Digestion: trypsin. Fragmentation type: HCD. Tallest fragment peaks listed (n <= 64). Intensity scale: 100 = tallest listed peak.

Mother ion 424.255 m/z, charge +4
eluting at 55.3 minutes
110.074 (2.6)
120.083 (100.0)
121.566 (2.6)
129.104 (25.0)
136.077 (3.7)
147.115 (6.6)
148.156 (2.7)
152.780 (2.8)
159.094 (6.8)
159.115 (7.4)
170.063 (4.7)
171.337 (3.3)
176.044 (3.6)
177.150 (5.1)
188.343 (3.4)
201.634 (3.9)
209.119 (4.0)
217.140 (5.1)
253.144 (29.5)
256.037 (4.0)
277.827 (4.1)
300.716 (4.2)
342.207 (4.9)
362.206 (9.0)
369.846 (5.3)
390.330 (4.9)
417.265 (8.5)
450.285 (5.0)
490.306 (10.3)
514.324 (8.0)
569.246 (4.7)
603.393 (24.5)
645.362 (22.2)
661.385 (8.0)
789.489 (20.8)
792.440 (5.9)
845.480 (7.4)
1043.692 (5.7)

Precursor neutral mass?
M = (m/z − 1.00728) × 4 = 1692.991 Da.

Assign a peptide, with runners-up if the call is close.
FLRIMMLSVLKNTK
ID confidence: 0.99

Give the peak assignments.
imm(F)	120.083
y1-H2O	129.104
y5	603.393
y7	789.489
y4	490.306
y3	362.206
b3	417.265
b5	661.385
internal-LRIM	514.324
y1	147.115
b6	792.440

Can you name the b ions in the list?
b3, b5 and b6.

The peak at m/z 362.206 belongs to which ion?
Assignment for m/z 362.206: y3, i.e. the last 3 residues (NTK), charge 1+.